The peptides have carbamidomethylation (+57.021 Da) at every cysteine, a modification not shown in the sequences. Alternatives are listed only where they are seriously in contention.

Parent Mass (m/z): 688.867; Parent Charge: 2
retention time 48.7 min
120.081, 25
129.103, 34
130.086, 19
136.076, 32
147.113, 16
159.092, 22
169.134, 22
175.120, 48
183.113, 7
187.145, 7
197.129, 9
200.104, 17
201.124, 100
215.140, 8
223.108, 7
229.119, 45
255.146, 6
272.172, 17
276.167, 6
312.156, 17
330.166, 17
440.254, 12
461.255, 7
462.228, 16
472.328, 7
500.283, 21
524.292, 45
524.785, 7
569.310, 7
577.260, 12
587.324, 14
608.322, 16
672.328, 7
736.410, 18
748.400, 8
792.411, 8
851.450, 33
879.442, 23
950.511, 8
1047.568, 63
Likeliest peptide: DLTPVDKFWQK
Confidence: firm
Close rivals: none close
Modified residues: none
Molecular formula: C65H97N15O18
Matched intensity: 68%
Bond coverage: 8 of 10
Protein match: Sec1 family domain-containing protein 1 (SCFD1, Q8WVM8)
Protein's organism: Homo sapiens
Measured neutral mass: 1375.719 Da
Residues the ladder does not order: D1-L2, W9-Q10
Explained peaks:
120.081, 25 = immonium F
129.103, 34 = y1-H2O
130.086, 19 = y1-NH3
136.076, 32 = none
147.113, 16 = y1
159.092, 22 = immonium W
169.134, 22 = PV-CO internal
175.120, 48 = none
183.113, 7 = none
187.145, 7 = LT-CO internal
197.129, 9 = PV internal
200.104, 17 = none
201.124, 100 = a2
215.140, 8 = LT internal
223.108, 7 = none
229.119, 45 = b2
255.146, 6 = none
272.172, 17 = none
276.167, 6 = none
312.156, 17 = b3-H2O
330.166, 17 = b3
440.254, 12 = PVDK internal
461.255, 7 = y3
462.228, 16 = none
472.328, 7 = none
500.283, 21 = none
524.292, 45 = y8 2+
524.785, 7 = none
569.310, 7 = none
577.260, 12 = none
587.324, 14 = PVDKF internal
608.322, 16 = y4
672.328, 7 = none
736.410, 18 = y5
748.400, 8 = none
792.411, 8 = none
851.450, 33 = y6
879.442, 23 = none
950.511, 8 = y7
1047.568, 63 = y8

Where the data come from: The sample originates from Homo sapiens. The peptide ions were fragmented by HCD.